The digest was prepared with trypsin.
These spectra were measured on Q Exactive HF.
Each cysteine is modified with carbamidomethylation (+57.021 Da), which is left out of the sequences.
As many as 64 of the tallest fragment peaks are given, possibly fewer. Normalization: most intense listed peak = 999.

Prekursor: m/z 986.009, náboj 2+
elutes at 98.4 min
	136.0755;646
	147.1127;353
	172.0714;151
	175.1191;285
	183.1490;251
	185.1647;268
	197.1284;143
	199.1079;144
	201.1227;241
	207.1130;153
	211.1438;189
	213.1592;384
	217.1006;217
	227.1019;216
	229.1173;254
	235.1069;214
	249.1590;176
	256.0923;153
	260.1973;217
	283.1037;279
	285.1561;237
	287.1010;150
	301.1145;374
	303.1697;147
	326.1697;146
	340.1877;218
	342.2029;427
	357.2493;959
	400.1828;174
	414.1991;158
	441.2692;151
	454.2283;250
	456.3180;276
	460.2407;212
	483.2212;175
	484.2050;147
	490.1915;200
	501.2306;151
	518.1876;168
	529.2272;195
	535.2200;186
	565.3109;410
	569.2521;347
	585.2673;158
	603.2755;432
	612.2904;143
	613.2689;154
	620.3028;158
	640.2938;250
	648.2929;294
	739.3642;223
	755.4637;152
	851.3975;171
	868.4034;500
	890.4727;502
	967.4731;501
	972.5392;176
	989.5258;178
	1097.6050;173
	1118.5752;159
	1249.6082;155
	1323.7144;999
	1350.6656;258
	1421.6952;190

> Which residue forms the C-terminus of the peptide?
Lysine, K.

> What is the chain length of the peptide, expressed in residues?
The peptide is 18 residues long.

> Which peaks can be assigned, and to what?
{"147.1127": "y1 +K", "260.1973": "y2 +L", "357.2493": "y3 +P", "456.3180": "y4 +V", "755.4637": "y7 +AVE", "1097.6050": "y10 +IND", "1323.7144": "y12 +PE", "235.1069": "b2 +FS", "535.2200": "b5 +EGN", "648.2929": "b6 +L", "217.1006": "b2-18", "518.1876": "b5-17", "207.1130": "a2", "620.3028": "a6", "283.1037": "int. EGN-18", "285.1561": "int. GNL", "301.1145": "int. EGN", "326.1697": "int. EVP", "340.1877": "int. LPE", "400.1828": "int. NDAV", "414.1991": "int. EGNL", "454.2283": "int. NLPE", "569.2521": "int. PEIND", "640.2938": "int. PEINDA"}

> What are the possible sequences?
FSEGNLPEINDAVEVPLK
Estimated probability: 99%
Alternatives: -